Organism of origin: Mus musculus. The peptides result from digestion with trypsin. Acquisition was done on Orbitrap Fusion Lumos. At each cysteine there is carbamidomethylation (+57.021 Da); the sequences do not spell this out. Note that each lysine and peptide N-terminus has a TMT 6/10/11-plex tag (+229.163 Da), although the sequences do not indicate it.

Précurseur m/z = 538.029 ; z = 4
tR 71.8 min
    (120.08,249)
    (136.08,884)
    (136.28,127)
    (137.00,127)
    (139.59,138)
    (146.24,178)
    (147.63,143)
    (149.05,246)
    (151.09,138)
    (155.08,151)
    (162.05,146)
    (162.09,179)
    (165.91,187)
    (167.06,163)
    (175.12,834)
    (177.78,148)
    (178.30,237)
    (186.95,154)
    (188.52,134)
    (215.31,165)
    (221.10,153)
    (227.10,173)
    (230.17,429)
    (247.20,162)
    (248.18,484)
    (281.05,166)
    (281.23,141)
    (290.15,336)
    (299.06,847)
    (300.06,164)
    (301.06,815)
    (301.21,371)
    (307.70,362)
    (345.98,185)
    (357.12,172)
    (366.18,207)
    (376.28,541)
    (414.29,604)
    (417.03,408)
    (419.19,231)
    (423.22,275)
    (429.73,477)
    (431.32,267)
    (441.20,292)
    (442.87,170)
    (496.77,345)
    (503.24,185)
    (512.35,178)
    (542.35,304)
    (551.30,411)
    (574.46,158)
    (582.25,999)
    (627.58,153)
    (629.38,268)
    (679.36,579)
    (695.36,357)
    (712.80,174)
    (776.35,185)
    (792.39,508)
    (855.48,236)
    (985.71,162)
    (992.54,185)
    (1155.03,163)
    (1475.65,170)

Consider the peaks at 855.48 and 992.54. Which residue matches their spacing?
Here the gap is 137.06, a match for histidine (H) with its residue mass of 137.06.

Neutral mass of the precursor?
By the relation M = (m/z − 1.00728) × 4, M is 2148.087 Da.

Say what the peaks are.
136.08 → Y immonium
175.12 → y1
230.17 → whole tag
290.15 → y2
301.21 → b1
366.18 → HID internal
414.29 → b2
419.19 → y3
496.77 → b7(2+)
503.24 → HHID internal
542.35 → b3
582.25 → y4
629.38 → b4
679.36 → b10(2+)
792.39 → y6
855.48 → b6
992.54 → b7

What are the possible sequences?
ALQSPEHHIDPIYEDR
Probability: 0.99

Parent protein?
Catenin delta-2 (Ctnnd2, O35927), residues 409 to 424.

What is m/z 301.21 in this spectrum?
m/z 301.21 is b1: the first residue (A), charge 1+.

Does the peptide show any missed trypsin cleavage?
No, none.

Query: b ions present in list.
b1, b2, b3, b4, b6, b7 and b10.